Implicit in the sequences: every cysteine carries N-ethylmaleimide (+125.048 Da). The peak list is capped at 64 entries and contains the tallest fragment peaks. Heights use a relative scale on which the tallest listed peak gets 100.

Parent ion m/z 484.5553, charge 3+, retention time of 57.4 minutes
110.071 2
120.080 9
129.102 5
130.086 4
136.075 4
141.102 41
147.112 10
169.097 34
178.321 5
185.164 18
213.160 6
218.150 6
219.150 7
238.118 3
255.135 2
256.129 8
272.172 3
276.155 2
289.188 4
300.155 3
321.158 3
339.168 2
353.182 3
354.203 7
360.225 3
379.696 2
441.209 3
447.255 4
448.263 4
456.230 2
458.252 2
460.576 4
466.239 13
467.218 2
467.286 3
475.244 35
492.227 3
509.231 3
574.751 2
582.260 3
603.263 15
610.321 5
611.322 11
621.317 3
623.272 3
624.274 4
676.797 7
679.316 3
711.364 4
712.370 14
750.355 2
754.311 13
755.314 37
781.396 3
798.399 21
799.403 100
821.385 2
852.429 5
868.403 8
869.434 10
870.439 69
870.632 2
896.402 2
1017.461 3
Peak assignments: y2 = 272.172, y3 = 458.252, y4 = 621.317, y8 = 1017.461, y8²⁺ = 509.231, y9²⁺ = 574.751, y10²⁺ = 603.263, y11²⁺ = 676.797, b5 = 492.227, a2 = 219.150, imm H = 110.071, imm F = 120.080, imm Y = 136.075
Candidates:
1. VFGMGDSHYWPR (90%)
Modified residues: none
Chemical formula: C67H90N18O17S
Calculated monoisotopic mass: 1450.6452 Da
Explained intensity: 10%
Cleavages seen: 8 of 11
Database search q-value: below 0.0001
Precursor neutral mass: 1450.644 Da
Cleavage: one end was not made by the enzyme
Stretches of unproven order: D6-H8, P11-R12

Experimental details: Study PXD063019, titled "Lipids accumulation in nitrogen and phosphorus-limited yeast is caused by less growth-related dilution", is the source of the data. Organisms in this study: Yarrowia lipolytica and Rhodotorula toruloides. Protein digestion was performed with trypsin. Fragmented by HCD.